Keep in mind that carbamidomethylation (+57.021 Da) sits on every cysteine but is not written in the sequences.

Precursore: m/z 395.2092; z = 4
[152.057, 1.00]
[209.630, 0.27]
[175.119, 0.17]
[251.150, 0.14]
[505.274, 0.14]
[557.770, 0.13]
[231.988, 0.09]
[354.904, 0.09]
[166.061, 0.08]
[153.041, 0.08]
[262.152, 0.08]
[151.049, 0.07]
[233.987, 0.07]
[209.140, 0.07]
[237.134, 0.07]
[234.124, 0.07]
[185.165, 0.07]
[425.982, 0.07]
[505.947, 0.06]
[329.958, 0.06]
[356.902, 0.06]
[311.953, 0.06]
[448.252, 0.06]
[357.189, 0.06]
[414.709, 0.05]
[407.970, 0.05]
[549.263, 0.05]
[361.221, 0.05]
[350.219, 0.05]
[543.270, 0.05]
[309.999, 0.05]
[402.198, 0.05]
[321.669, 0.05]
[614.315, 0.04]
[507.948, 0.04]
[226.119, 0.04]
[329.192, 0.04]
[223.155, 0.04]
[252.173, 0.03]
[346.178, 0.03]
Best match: NKLHSQLDHGSVSR (confident)
Mods: none | Molecular formula: C65H108N24O22 | Mass error: +0.4 ppm | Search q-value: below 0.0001 | Protein: Oxidoreductase, molybdopterin-binding protein (SPO2389, Q5LQU6) | Position in protein: 644-657 | Species: Ruegeria pomeroyi | Order not shown by the fragments: N1-H4, S5-D8
Assigned peaks:
- 175.12: y1
- 505.27: y5
- 262.15: y2
- 448.25: y4
- 361.22: y3
- 543.27: y10 2+
- 321.67: y6 2+
- 226.12: b2-NH3
- 346.18: b6-NH3 2+

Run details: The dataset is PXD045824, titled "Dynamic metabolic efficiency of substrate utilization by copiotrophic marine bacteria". The study covers Alteromonas macleodii and Ruegeria pomeroyi DSS-3. The peptides come from proteins digested with trypsin. Data acquired on Orbitrap Fusion.